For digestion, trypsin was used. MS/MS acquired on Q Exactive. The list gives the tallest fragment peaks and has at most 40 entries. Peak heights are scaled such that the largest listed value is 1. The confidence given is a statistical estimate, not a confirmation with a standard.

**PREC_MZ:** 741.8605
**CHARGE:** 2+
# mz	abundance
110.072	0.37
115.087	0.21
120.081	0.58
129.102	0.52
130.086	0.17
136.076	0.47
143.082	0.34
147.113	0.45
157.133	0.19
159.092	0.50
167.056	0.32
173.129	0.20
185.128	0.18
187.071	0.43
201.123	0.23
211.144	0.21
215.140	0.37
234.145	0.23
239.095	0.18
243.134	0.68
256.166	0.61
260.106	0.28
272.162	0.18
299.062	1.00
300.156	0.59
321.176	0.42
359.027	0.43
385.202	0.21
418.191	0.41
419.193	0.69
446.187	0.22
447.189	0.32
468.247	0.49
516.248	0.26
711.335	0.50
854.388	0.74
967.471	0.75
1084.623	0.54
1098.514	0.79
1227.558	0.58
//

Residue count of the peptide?
Peptide length = 13 residues.

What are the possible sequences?
AAIEMLE(+14.02)NEFSSK
Assignment confidence: very likely, 85%

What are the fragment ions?
y1 147.113
y2 234.145
y3 321.176
y4 468.247
y6 711.335
y7 854.388
y8 967.471
y9 1098.514
y10 1227.558
b2 143.082
b3 256.166
b4 385.202
b5 516.248
y1-H2O 129.102
y1-NH3 130.086
y7-NH3^2 419.193
a2 115.087
int AI-CO 157.133
int AI 185.128
int IE-CO 215.140
int IE 243.134
immonium F 120.081

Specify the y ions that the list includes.
y1, y2, y3, y4, y6, y7, y8, y9 and y10.

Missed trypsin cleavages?
No site was missed.

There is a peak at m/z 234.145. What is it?
m/z 234.145 = y2; the last 2 residues (SK), charge 1+.

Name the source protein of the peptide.
N-acetyl-alpha-D-glucosaminyl L-malate synthase (bshA, P42982), residues 348 to 360.